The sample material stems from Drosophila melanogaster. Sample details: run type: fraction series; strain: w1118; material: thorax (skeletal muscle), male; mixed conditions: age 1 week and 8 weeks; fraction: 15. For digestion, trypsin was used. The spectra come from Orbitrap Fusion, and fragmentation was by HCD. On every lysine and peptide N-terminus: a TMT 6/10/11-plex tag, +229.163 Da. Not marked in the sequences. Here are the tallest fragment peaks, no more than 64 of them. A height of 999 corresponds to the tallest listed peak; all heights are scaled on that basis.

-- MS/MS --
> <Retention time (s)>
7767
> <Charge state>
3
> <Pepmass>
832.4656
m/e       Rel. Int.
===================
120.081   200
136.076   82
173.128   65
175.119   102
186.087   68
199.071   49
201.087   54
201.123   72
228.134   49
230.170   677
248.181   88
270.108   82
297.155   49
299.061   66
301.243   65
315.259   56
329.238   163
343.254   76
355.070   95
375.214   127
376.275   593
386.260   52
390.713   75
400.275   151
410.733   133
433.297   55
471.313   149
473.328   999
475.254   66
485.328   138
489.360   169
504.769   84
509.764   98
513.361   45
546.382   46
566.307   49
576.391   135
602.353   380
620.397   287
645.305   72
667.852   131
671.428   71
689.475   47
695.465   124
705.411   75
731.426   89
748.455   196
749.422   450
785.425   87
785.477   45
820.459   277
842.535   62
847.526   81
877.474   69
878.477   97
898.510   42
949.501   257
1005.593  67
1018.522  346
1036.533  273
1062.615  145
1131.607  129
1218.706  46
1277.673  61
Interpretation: VAAMFAESIQGVGGTVQFPK (confidence 99%)
Mods: only the fixed ones | Molecular formula: C108[13C]8H185N25[15N]2O31S | Monoisotopic mass: 2494.3660 Da | Precursor mass error: +3.6 ppm | Bond coverage: 16 of 19 | Observed mass: 2494.375 Da
Fragment matches:
  376.275 y1 +K
  473.328 y2 +P
  620.397 y3 +F
  748.455 y4 +Q
  847.526 y5 +V
  1005.593 y7 +GT
  1062.615 y8 +G
  1218.706 y10 +GV
  329.238 b1 +V
  400.275 b2 +A
  471.313 b3 +A
  602.353 b4 +M
  749.422 b5 +F
  820.459 b6 +A
  949.501 b7 +E
  1036.533 b8 +S
  1277.673 b10 +IQ
  731.426 y4-NH3
  1018.522 b8-H2O
  1131.607 b9-H2O
  301.243 a1
  173.128 internal-SI-CO
  186.087 internal-QG
  201.087 internal-AE
  201.123 internal-SI
  228.134 internal-VQ
  120.081 imm. F
  230.170 cleaved tag